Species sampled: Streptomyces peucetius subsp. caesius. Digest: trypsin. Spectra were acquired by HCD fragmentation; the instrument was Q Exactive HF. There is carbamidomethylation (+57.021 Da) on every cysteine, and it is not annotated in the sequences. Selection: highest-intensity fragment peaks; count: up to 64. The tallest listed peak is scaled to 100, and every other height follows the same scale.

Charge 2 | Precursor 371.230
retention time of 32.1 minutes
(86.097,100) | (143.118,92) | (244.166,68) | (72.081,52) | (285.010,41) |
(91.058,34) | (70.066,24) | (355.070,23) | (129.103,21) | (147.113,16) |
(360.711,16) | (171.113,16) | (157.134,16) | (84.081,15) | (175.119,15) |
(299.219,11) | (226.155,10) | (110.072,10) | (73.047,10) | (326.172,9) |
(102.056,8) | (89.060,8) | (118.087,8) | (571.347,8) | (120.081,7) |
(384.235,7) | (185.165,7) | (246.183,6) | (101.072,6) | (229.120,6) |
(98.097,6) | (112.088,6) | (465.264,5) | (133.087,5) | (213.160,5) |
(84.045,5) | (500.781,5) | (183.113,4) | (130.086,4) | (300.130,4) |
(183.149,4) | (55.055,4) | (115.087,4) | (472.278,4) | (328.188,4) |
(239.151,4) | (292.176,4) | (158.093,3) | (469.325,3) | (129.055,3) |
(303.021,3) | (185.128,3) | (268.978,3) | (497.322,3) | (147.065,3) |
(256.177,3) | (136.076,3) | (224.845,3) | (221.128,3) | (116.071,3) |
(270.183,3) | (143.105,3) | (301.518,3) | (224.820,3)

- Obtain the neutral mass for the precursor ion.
  Neutral mass = 2 × (m/z − 1.00728) = 740.445 Da.

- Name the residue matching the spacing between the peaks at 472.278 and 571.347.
  Spacing 99.069 -> valine (V), residue mass 99.068.

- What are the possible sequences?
  GLVIDPK - 95%

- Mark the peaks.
  70.07 [P immonium]; 72.08 [V immonium]; 84.08 [K-17 immonium]; 86.10 [L/I immonium]; 129.10 [y1-18]; 130.09 [y1-17]; 143.12 [a2]; 147.11 [y1]; 171.11 [b2]; 185.17 [LV-28 internal]; 213.16 [LV internal]; 226.16 [y2-18]; 229.12 [ID internal]; 244.17 [y2]; 270.18 [b3]; 326.17 [IDP internal]; 328.19 [VID internal]; 472.28 [y4]; 571.35 [y5]

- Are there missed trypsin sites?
  Zero missed sites.

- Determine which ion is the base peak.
  m/z 86.097 is identified as L/I immonium, representing the immonium ion of leucine or isoleucine.

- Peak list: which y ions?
  y1, y2, y4 and y5.

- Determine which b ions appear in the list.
  b2 and b3.